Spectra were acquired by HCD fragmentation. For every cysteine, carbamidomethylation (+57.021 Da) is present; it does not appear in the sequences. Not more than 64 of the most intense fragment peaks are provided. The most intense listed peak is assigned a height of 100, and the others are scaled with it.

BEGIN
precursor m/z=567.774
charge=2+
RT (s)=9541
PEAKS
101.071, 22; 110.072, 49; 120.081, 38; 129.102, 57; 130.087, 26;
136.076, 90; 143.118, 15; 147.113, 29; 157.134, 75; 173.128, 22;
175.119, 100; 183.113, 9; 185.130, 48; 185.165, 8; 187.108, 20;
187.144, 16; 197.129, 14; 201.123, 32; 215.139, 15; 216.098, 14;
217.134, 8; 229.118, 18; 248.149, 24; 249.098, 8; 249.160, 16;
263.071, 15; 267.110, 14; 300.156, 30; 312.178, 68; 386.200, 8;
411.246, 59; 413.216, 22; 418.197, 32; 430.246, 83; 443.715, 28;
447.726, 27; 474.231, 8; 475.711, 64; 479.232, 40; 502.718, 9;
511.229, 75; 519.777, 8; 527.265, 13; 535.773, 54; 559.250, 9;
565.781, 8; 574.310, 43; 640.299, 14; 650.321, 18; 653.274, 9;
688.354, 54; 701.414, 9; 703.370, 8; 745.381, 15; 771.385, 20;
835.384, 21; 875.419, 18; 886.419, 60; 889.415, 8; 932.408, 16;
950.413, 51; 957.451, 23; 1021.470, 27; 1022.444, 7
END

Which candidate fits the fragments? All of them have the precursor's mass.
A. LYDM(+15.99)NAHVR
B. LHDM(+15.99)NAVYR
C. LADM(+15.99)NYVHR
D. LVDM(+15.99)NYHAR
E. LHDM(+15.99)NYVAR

C, that is, LADM(+15.99)NYVHR. Ion types: b and y; matched: 4 for A, 3 for B, 12 for C, 3 for D and 3 for E.

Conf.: near certain, 99%
Peak identities: 110.072 [immonium H], 136.076 [immonium Y], 157.134 [a2], 175.119 [y1], 185.130 [b2], 263.071 [internal DM(+15.99)], 300.156 [b3], 312.178 [y2], 386.200 [y6-CH4SO(2+)], 411.246 [y3], 418.197 [y6(2+)], 443.715 [y7-CH4SO(2+)], 475.711 [y7(2+)], 479.232 [y8-CH4SO(2+)], 502.718 [y8-NH3(2+)], 511.229 [y8(2+)], 535.773 [precursor-CH4SO(2+)], 574.310 [y4], 688.354 [y5], 771.385 [y6-CH4SO], 835.384 [y6], 886.419 [y7-CH4SO], 932.408 [y7-H2O], 950.413 [y7], 957.451 [y8-CH4SO]